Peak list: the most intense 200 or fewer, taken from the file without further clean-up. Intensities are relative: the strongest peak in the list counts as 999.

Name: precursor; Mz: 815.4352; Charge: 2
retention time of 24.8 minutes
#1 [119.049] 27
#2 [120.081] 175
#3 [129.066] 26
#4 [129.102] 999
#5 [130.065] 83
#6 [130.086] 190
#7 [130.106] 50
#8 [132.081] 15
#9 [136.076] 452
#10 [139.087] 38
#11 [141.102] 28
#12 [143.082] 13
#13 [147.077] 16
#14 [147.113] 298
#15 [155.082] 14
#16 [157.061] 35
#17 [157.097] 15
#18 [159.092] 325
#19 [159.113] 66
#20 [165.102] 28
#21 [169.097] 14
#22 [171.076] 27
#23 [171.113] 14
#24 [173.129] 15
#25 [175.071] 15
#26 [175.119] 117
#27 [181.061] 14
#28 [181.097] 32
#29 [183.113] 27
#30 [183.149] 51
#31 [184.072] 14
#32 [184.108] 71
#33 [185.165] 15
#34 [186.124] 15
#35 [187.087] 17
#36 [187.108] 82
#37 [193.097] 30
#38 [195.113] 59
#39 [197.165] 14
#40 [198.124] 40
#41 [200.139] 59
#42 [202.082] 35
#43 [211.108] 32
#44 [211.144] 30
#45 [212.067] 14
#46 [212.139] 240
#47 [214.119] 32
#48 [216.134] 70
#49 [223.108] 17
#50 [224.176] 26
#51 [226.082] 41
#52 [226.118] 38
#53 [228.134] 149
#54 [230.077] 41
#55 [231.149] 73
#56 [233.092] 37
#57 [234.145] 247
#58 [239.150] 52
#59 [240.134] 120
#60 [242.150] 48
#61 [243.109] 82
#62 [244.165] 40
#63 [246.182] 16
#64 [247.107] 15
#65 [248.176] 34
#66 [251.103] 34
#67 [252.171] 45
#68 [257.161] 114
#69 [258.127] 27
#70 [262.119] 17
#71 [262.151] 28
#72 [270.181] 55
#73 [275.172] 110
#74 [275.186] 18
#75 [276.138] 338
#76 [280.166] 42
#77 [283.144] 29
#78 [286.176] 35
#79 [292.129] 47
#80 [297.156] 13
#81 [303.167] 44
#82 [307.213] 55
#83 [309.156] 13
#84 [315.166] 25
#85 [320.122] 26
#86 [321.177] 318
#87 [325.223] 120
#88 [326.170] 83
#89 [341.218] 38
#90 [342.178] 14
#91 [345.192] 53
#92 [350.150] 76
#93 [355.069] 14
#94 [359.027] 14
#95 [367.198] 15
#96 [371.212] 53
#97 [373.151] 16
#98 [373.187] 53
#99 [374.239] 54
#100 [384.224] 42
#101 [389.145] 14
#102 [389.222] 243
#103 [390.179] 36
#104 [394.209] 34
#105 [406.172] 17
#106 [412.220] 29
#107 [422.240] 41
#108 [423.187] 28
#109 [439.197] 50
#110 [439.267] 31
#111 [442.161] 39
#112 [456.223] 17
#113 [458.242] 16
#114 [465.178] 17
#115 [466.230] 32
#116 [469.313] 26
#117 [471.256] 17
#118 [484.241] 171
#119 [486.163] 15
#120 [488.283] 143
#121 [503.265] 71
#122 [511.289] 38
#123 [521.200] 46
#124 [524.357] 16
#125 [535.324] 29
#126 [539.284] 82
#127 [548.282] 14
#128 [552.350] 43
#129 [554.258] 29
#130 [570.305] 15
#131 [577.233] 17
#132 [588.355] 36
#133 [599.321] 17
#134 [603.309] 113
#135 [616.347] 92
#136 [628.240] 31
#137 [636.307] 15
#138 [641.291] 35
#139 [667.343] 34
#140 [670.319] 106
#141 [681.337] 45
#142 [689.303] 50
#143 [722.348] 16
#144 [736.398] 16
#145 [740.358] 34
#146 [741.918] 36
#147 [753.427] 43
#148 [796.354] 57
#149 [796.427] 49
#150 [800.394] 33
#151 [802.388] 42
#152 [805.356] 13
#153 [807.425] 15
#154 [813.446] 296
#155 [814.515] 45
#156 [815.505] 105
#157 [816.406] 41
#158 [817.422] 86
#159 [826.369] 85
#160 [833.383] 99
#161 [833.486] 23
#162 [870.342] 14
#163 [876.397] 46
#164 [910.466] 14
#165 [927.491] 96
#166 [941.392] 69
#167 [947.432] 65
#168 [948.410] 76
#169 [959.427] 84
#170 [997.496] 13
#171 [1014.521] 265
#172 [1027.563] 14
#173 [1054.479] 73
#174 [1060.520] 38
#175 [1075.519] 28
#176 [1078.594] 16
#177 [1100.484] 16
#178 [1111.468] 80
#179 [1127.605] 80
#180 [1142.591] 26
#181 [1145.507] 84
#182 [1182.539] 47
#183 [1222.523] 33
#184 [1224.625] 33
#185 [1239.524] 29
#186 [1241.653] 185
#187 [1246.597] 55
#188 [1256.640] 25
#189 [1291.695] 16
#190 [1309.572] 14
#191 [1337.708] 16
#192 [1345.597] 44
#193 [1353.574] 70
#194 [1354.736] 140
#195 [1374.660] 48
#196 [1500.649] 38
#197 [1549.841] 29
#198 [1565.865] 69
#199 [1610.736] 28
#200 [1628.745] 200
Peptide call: M(ox)KLNISNPLN(deam)NVQK
Posterior probability: 98%
Other contenders: none
Elemental formula: C69H120N20O23S
Calculated monoisotopic mass: 1628.8556 Da
Share of listed intensity explained: 41%
Species: Plasmodium falciparum
Order taken from the database: P8-L9
Fragment assignments:
129.102 → y(1)-H2O
276.138 → b(2)
147.113 → y(1)
813.446 → y(7)
1014.521 → y(9)
389.222 → b(3)
212.139 → b(2)-CH4SO
130.086 → y(1)-NH3
1241.653 → y(11)
488.283 → y(4)
1354.736 → y(12)
325.223 → b(3)-CH4SO
257.161 → y(2)-H2O
603.309 → y(5)
275.172 → y(2)
927.491 → y(8)
616.347 → b(5)
817.422 → b(7)
326.170 → internal-PLN(deam)
539.284 → internal-PLN(deam)NV
1127.605 → y(10)
503.265 → b(4)
374.239 → y(3)
371.212 → b(3)-H2O
130.106 → y(1)-H2O iso1
796.427 → y(7)-NH3
552.350 → b(5)-CH4SO
753.427 → b(7)-CH4SO
341.218 → internal-LNI
741.918 → y(13)²⁺
588.355 → a(5)
667.343 → internal-PLN(deam)NVQ
800.394 → b(7)-NH3
1224.625 → y(11)-NH3
439.267 → b(4)-CH4SO
412.220 → internal-ISNP
258.127 → b(2)-H2O
1142.591 → b(10)
469.313 → internal-KLNI
315.166 → internal-NIS
1256.640 → b(11)
471.256 → y(4)-NH3
599.321 → b(5)-NH3
1291.695 → b(12)-CH4SO
1078.594 → b(10)-CH4SO
342.178 → internal-NVQ
1027.563 → b(9)
910.466 → y(8)-NH3
997.496 → y(9)-NH3
297.156 → internal-NIS-H2O

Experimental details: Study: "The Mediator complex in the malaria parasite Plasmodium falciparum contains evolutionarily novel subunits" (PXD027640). Taxonomy: Plasmodium falciparum 3D7. Recorded for this sample: strain: 3D7; genotype: PfMed31 HA-tagged; treatment: bait: PfMed31-HA. Proteins were subjected to digestion with trypsin. MS instrument: Q Exactive.